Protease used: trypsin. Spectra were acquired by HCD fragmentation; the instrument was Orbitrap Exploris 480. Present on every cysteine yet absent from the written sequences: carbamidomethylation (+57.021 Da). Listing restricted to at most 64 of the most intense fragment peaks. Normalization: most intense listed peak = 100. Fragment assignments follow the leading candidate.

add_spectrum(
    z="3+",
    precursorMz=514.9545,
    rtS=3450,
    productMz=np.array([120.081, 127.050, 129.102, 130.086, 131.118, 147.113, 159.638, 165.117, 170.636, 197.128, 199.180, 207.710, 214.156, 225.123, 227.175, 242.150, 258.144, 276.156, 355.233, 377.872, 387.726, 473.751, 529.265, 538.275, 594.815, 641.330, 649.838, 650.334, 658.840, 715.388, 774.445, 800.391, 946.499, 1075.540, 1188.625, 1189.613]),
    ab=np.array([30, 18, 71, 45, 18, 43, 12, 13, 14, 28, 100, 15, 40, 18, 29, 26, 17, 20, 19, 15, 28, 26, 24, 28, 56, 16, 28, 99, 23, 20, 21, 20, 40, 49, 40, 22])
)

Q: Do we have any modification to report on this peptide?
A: No.

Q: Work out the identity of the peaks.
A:
m/z 129.10: y1-H2O
m/z 130.09: y1-NH3
m/z 147.11: y1
m/z 199.18: a2
m/z 214.16: internal-LQ-CO
m/z 227.18: b2
m/z 242.15: internal-LQ
m/z 258.14: y2-H2O
m/z 276.16: y2
m/z 355.23: b3
m/z 387.73: y7++
m/z 473.75: y9++
m/z 529.27: y10-H2O++
m/z 538.28: y10++
m/z 594.82: y11++
m/z 649.84: y12-H2O++
m/z 650.33: y12-NH3++
m/z 658.84: y12++
m/z 715.39: y13++
m/z 774.45: y7
m/z 946.50: y9
m/z 1075.54: y10
m/z 1188.63: y11

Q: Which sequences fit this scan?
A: ILQLEGDGRTLAEK
Confidence: 99%